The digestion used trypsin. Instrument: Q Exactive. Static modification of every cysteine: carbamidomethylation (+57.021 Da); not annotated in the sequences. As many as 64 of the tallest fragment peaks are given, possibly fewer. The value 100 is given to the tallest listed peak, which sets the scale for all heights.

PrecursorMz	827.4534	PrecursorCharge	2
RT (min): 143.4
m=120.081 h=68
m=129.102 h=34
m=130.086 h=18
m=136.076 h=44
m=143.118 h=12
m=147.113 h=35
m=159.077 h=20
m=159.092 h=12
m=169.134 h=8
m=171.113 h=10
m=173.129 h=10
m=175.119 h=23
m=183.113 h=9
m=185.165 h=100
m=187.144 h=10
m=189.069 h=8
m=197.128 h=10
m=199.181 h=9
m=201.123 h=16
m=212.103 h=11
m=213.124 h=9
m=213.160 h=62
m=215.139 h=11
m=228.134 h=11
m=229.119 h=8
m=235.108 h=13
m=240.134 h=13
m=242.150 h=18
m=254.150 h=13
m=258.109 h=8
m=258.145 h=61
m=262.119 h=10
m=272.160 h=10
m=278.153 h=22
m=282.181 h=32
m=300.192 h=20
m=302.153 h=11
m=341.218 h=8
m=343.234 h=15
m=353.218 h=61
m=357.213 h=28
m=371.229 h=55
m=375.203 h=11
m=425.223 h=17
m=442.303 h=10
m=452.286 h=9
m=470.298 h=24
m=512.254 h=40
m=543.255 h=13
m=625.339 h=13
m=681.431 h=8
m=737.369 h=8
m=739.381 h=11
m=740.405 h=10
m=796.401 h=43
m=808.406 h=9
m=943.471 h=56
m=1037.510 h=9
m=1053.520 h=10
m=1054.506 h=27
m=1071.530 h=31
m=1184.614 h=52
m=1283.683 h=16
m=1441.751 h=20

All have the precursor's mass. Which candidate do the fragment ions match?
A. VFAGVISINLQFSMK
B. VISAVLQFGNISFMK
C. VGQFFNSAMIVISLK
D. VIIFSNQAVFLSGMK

B - VISAVLQFGNISFMK. b and y ions that find a matching peak: 4 for A, 16 for B, 1 for C and 4 for D.

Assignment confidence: 99%
Marked peaks: a2 = 185.165; imm(F) = 120.081; b2 = 213.160; int SAV = 258.145; b4-H2O = 353.218; y8 = 943.471; b4 = 371.229; y10 = 1184.614; y7 = 796.401; y4 = 512.254; y1 = 147.113; y1-H2O = 129.102; b3-H2O = 282.181; y9 = 1071.530; y9-NH3 = 1054.506; b5 = 470.298; y2 = 278.153; b3 = 300.192; y13 = 1441.751; int SA = 159.077; y1-NH3 = 130.086; int LQ = 242.150; y3 = 425.223; y11 = 1283.683; int IS = 201.123; a4 = 343.234; int ISA-H2O = 254.150; int SF = 235.108; y5 = 625.339; int SAV-H2O = 240.134; int AV-CO = 143.118; y6 = 739.381; int NI = 228.134; int AV = 171.113; int IS-CO = 173.129; a5 = 442.303; int ISA = 272.160; y9-H2O = 1053.520; int IS-H2O = 183.113; b5-H2O = 452.286; int VLQ = 341.218